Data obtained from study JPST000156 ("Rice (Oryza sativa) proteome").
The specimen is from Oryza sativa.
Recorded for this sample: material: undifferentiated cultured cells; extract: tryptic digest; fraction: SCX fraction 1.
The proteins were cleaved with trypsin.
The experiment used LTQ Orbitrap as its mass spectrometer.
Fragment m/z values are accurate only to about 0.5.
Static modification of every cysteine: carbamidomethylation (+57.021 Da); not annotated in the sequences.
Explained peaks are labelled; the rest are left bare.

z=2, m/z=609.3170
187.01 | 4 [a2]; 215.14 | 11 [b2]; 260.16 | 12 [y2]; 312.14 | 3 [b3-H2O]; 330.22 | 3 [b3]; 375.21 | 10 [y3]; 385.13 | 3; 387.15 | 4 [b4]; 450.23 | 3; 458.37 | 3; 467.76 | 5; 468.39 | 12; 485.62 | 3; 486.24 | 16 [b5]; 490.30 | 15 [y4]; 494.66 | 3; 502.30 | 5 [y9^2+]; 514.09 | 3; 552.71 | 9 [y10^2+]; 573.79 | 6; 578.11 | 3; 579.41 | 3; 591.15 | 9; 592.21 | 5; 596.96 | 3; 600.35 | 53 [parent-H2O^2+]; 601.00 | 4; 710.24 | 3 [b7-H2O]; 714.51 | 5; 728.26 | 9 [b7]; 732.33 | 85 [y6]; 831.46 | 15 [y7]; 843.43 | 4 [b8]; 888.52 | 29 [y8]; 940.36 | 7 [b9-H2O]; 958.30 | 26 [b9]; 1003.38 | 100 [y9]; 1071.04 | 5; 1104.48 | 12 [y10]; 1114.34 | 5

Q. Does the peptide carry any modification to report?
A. None.

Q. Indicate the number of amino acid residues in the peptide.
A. 11 amino acid residues.

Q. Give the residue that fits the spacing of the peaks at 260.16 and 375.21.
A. That is a gap of 115.05, so it matches aspartate (D) (residue mass 115.03).

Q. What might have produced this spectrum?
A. LTDGVEIDDLK, probability 99%

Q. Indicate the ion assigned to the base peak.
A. m/z 1003.38 is labelled y9, which refers to the last 9 residues (DGVEIDDLK), charge 1+.

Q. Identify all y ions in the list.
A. y2, y3, y4, y6, y7, y8, y9 and y10.

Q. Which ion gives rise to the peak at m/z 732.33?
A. The annotation at m/z 732.33 is y6, which stands for the last 6 residues (EIDDLK), charge 1+.